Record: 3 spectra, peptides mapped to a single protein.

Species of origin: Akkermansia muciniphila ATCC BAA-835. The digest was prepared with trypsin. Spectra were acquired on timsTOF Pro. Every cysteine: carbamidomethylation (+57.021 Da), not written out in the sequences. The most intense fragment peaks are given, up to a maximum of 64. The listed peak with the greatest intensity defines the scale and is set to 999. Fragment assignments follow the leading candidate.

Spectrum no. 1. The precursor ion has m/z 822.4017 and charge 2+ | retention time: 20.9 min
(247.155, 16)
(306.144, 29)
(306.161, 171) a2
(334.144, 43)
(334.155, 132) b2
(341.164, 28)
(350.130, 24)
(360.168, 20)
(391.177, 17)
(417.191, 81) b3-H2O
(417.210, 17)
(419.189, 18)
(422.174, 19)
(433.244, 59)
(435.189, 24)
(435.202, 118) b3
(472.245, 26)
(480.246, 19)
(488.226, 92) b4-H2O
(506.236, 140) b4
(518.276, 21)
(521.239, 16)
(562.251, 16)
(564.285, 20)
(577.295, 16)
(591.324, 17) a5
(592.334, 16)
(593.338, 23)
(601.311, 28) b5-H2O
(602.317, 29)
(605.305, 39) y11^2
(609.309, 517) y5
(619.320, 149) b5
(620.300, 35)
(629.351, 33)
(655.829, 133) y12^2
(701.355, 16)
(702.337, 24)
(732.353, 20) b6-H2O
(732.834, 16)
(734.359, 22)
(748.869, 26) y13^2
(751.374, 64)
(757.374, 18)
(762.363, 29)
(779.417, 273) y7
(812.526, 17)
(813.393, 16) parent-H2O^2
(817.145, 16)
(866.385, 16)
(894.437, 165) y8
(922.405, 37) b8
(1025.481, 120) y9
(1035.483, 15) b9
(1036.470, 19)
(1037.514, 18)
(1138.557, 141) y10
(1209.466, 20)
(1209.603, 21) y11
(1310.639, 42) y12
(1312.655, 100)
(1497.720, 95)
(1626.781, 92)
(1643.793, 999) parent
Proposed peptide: FWTALMDGLPEHAR, 0.99

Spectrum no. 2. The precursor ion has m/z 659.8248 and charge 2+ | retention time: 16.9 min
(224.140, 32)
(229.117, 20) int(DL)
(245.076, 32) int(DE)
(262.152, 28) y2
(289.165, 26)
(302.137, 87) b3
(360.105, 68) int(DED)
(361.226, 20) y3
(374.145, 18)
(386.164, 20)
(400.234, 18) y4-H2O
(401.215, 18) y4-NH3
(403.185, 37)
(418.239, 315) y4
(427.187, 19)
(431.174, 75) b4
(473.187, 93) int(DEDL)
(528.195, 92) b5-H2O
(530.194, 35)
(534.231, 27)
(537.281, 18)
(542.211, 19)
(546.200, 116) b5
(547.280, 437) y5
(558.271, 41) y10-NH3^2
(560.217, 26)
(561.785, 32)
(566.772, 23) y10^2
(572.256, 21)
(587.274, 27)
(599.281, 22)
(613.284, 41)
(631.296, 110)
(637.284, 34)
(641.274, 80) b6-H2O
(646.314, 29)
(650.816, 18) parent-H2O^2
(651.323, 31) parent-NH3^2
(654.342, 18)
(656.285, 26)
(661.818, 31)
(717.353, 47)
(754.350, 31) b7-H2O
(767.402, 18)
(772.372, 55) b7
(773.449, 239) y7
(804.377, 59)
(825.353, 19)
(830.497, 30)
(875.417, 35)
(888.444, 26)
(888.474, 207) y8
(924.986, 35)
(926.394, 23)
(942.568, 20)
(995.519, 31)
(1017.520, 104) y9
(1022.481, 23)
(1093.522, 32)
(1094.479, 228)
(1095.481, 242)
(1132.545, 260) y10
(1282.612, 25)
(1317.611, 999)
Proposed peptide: SVDEDLLEGVSR, 0.99

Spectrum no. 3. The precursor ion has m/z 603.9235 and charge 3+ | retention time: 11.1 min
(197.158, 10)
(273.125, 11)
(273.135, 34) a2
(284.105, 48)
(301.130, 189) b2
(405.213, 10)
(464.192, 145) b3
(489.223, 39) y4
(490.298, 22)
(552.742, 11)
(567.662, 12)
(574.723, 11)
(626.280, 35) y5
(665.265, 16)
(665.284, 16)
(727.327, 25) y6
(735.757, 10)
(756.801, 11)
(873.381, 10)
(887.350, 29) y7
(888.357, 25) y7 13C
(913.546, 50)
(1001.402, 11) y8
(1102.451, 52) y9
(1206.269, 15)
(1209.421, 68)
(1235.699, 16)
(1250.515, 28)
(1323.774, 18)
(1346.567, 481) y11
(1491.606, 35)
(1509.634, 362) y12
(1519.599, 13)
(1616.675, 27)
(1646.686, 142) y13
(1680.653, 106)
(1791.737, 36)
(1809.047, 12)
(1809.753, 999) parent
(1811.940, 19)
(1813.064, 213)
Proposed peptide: YHYPFTNCTHCGPR, 0.99

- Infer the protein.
  Carbamoyltransferase (Amuc_1399, B2UKV0).

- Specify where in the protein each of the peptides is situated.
  FWTALMDGLPEHAR (64-77), YHYPFTNCTHCGPR (131-144), SVDEDLLEGVSR (683-694).

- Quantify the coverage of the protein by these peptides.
  They account for 40 of the protein's 775 residues (5%).